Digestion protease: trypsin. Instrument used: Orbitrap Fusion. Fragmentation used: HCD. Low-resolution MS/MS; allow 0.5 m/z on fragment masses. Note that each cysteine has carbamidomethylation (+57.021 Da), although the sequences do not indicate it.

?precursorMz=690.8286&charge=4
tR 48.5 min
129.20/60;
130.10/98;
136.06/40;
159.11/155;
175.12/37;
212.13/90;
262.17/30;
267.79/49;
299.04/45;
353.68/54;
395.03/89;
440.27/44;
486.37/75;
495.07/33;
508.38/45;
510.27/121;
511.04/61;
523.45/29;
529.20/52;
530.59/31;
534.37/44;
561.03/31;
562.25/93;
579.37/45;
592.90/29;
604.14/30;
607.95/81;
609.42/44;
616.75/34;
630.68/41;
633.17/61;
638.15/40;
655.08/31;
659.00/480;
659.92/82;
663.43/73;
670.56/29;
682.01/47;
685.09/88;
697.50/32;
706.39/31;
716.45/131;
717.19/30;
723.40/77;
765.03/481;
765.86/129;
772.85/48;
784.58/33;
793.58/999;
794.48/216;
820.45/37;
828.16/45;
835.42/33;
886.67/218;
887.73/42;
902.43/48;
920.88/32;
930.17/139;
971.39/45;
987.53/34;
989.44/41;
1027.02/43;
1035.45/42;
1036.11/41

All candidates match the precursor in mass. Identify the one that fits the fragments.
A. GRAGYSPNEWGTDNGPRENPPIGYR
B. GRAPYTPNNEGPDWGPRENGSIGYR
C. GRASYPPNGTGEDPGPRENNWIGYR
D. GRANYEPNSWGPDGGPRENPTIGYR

Best fit: D

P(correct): 99%
Peak labels: y1 175.12; y4 508.38; y5 609.42; y6 706.39; y7 820.45; y12^2+ 659.00; y13^2+ 716.45; y14^2+ 765.03; y14^3+ 510.27; y15^2+ 793.58; y16^2+ 886.67; y17^2+ 930.17; y19^2+ 1035.45; b5 562.25; b8 902.43; b9 989.44; b11-H2O^2+ 607.95; y3 or b7^2+ 395.03; Imm-Y 136.06; Imm-W 159.11